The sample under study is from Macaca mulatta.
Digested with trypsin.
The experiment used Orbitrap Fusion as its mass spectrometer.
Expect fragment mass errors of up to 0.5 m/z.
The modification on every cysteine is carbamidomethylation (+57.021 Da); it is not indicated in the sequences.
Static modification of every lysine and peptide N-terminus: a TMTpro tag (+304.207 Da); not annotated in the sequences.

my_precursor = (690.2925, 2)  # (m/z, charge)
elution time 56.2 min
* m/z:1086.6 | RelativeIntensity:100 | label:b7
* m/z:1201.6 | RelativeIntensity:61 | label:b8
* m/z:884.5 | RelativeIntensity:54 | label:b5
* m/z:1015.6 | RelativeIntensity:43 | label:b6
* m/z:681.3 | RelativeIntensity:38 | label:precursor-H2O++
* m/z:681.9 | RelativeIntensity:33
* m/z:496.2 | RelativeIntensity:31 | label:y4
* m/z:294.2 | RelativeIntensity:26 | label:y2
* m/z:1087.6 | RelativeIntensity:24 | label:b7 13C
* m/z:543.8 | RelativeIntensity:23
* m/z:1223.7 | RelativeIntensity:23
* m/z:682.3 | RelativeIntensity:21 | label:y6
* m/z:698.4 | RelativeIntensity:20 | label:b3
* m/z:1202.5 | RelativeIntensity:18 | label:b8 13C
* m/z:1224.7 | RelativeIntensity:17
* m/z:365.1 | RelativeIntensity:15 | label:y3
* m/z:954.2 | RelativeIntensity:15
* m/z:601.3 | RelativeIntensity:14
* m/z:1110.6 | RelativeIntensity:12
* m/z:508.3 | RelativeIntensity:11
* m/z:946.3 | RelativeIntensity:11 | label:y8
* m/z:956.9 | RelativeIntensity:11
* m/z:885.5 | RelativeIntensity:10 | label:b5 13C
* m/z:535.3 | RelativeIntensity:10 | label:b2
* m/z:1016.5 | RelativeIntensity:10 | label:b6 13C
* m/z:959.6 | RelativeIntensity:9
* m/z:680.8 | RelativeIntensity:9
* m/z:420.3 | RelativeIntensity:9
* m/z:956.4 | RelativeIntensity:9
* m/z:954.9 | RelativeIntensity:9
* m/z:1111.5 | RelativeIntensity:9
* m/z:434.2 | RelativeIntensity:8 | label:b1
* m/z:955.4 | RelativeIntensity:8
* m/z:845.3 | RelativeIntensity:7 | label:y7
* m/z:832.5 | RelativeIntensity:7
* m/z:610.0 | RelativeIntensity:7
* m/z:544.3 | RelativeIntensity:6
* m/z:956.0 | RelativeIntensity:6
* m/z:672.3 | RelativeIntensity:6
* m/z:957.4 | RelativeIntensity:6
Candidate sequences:
1. ETYGEMADC (99%)
Elemental formula: C50[13C]7H87N11[15N]2O22S2 | Monoisotopic mass: 1378.5706 Da | Precursor error: -0.1 ppm | Matched intensity: 66% | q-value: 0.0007 | Precursor neutral mass: 1378.570 Da